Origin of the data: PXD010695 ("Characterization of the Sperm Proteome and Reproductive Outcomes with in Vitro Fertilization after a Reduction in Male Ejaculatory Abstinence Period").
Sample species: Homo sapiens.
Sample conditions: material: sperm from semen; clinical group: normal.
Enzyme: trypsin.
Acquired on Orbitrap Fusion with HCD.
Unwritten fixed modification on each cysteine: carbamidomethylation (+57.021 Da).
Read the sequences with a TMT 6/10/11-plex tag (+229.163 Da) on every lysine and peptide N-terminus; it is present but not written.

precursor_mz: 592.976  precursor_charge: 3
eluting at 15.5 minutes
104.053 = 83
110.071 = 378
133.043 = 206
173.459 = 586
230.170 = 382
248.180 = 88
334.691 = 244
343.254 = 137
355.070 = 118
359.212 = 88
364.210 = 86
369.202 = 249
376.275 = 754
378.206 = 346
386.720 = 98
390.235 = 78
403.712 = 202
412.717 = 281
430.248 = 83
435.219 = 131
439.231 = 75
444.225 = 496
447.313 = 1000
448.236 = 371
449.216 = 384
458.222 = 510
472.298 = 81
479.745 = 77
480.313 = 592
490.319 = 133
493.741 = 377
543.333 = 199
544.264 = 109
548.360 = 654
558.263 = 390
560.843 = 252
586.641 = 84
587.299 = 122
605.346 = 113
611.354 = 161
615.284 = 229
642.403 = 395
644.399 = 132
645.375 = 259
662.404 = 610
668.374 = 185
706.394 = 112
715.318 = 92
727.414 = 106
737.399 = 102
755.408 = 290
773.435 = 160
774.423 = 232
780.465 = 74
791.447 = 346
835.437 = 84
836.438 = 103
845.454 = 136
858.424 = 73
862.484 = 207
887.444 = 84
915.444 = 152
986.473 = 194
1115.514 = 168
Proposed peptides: {"IHMGSCAENTAK": "almost certain, 99%"}
Elemental formula: C68[13C]8H127N19[15N]2O23S2
Bonds covered: 11 of 11
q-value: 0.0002
Protein match: Acetyl-CoA acetyltransferase, mitochondrial (ACAT1, P24752)
Protein positions: 191-202
Taxon: Homo sapiens
Stretches of unproven order: none
Peak labels:
104.053 = 83 = imm(M)
110.071 = 378 = imm(H)
133.043 = 206 = imm(C(cam))
173.459 = 586 = unassigned
230.170 = 382 = tag ion
248.180 = 88 = unassigned
334.691 = 244 = b4++
343.254 = 137 = b1
355.070 = 118 = unassigned
359.212 = 88 = unassigned
364.210 = 86 = unassigned
369.202 = 249 = b5-H2O++
376.275 = 754 = y1
378.206 = 346 = b5++
386.720 = 98 = unassigned
390.235 = 78 = unassigned
403.712 = 202 = unassigned
412.717 = 281 = unassigned
430.248 = 83 = unassigned
435.219 = 131 = unassigned
439.231 = 75 = unassigned
444.225 = 496 = unassigned
447.313 = 1000 = y2
448.236 = 371 = unassigned
449.216 = 384 = b6-H2O++
458.222 = 510 = b6++
472.298 = 81 = unassigned
479.745 = 77 = unassigned
480.313 = 592 = b2
490.319 = 133 = unassigned
493.741 = 377 = b7++
543.333 = 199 = unassigned
544.264 = 109 = unassigned
548.360 = 654 = y3
558.263 = 390 = b8++
560.843 = 252 = unassigned
586.641 = 84 = unassigned
587.299 = 122 = prec-NH3+++
605.346 = 113 = unassigned
611.354 = 161 = b3
615.284 = 229 = b9++
642.403 = 395 = unassigned
644.399 = 132 = y4-H2O
645.375 = 259 = y4-NH3
662.404 = 610 = y4
668.374 = 185 = b4
706.394 = 112 = unassigned
715.318 = 92 = unassigned
727.414 = 106 = a5
737.399 = 102 = b5-H2O
755.408 = 290 = b5
773.435 = 160 = y5-H2O
774.423 = 232 = y5-NH3
780.465 = 74 = unassigned
791.447 = 346 = y5
835.437 = 84 = unassigned
836.438 = 103 = unassigned
845.454 = 136 = y6-NH3
858.424 = 73 = unassigned
862.484 = 207 = y6
887.444 = 84 = a6
915.444 = 152 = b6
986.473 = 194 = b7
1115.514 = 168 = b8